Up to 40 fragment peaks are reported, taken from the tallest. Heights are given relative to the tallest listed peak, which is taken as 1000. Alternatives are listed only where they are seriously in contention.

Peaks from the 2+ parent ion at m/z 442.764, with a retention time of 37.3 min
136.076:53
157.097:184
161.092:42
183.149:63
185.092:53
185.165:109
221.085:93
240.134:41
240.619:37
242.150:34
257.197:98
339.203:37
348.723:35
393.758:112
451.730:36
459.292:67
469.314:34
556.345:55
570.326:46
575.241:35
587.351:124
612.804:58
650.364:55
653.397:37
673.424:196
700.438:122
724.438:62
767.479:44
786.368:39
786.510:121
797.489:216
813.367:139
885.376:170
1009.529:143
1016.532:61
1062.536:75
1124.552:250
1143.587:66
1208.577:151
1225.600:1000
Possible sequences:
- SPLQVKGGV | 0.98
Chemical formula: C39H69N11O12
Theoretical neutral mass: 883.5127 Da
Share of listed intensity explained: 19%
Bond coverage: 5 of 8
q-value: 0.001
Taxon: Homo sapiens
Precursor neutral mass: 883.513 Da
Fragment assignments:
136.076:53 [none]
157.097:184 [a2]
161.092:42 [none]
183.149:63 [none]
185.092:53 [b2]
185.165:109 [none]
221.085:93 [none]
240.134:41 [none]
240.619:37 [none]
242.150:34 [none]
257.197:98 [none]
339.203:37 [none]
348.723:35 [none]
393.758:112 [none]
451.730:36 [none]
459.292:67 [y5]
469.314:34 [none]
556.345:55 [none]
570.326:46 [y6-NH3]
575.241:35 [none]
587.351:124 [y6]
612.804:58 [none]
650.364:55 [none]
653.397:37 [b6]
673.424:196 [none]
700.438:122 [y7]
724.438:62 [none]
767.479:44 [none]
786.368:39 [none]
786.510:121 [none]
797.489:216 [y8]
813.367:139 [none]
885.376:170 [none]
1009.529:143 [none]
1016.532:61 [none]
1062.536:75 [none]
1124.552:250 [none]
1143.587:66 [none]
1208.577:151 [none]
1225.600:1000 [none]

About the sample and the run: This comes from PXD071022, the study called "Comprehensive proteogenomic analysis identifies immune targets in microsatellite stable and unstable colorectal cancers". Sampled organism(s): Homo sapiens. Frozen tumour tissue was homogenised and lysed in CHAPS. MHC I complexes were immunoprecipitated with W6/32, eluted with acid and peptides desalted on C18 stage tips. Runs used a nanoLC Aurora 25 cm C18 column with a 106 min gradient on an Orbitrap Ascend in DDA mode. Experimental condition: material: primary tumor tissue (large intestine); clinical group: mucinous adenocarcinoma; extract: HLA class I peptides (W6/32 immunoprecipitation). The peptides were measured without protease digestion. Instrument = Orbitrap Ascend.